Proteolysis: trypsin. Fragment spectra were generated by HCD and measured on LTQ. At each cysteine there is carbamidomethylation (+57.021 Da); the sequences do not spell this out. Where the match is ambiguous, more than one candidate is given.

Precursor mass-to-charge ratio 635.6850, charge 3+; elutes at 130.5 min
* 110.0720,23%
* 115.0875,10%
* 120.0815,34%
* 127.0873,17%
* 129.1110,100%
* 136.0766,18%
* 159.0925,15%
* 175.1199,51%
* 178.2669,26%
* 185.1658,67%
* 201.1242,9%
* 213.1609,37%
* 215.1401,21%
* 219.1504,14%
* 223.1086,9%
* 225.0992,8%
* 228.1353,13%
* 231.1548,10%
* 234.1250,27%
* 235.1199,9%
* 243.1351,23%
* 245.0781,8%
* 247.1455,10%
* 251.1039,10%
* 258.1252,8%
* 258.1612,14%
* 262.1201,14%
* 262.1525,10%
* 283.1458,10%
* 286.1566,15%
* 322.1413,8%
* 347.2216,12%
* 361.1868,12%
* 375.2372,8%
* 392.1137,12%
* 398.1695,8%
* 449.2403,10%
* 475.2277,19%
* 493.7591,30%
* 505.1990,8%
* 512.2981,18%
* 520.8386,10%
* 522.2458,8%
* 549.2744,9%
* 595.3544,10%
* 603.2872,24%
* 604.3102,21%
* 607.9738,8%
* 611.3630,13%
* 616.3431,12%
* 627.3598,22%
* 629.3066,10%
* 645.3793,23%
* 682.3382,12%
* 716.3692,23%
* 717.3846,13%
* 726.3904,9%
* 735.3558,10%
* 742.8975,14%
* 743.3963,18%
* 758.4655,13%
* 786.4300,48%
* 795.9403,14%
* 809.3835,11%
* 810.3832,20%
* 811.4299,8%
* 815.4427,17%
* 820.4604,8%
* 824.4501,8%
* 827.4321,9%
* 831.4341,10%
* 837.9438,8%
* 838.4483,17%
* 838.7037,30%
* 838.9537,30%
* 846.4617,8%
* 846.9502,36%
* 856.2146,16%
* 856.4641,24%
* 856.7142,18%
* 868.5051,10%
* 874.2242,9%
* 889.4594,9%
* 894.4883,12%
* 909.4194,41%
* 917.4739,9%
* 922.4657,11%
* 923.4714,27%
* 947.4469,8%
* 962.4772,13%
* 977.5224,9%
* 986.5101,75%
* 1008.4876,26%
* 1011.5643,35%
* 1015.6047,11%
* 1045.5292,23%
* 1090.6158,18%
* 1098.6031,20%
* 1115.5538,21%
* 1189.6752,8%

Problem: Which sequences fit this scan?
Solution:
  VIAWLSHSPVVLQNADR 0.99

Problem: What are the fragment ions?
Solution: a2 (185.1658); y1 (175.1199); b2 (213.1609); y15²⁺ (846.9502); y9 (1011.5643); y5 (603.2872); immonium H (110.0720); y6 (716.3692); y10 (1098.6031); y4 (475.2277); b10 (1090.6158); y7 (815.4427); immonium W (159.0925); y3 (361.1868); b8 (894.4883); b11 (1189.6752); y15-H2O²⁺ (837.9438); y14²⁺ (811.4299)
Probable co-eluting peptide: VWM[Oxidation]EDIEPYDVHLSR, 3+, precursor 635.64. Ions: y2 (262.1525); b2 (286.1566); y3 (375.2372); y4 (512.2981); y5 (611.3630); y6 (726.3904); y7 (889.4594); y8 (986.5101); y9 (1115.5538)